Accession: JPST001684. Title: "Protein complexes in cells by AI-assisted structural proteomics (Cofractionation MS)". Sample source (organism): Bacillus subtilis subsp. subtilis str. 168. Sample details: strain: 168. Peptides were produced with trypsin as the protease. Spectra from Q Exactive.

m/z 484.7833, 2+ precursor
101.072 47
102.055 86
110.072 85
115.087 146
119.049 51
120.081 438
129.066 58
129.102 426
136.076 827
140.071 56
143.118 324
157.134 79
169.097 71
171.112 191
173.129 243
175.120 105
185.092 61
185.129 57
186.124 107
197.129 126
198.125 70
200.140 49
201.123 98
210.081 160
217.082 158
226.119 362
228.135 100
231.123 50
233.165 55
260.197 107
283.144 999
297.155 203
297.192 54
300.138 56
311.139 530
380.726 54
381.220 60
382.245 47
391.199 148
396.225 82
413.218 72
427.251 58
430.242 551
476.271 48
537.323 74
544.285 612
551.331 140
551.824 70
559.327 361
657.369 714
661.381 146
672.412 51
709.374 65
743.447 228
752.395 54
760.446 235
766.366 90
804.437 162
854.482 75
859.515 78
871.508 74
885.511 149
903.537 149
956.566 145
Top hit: PQAIPAMIK
Confidence: confident, 99%
PTMs: none | Formula: C44H77N11O11S | Monoisotopic mass: 967.5525 Da | Error: -0.4 ppm | Backbone bonds with an ion: 5 of 8 | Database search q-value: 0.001 | Species: Bacillus subtilis | Observed mass: 967.552 Da | Order taken from the database: P5-M7, I8-K9
Interpreted peaks: 101.072 immonium Q, 129.102 y1-H2O, 198.125 a2, 226.119 b2, 260.197 y2, 297.155 b3, 476.271 precursor-NH3 2+, 559.327 y5, 672.412 y6, 709.374 b7, 743.447 y7, 804.437 b8-H2O, 854.482 y8-NH3, 871.508 y8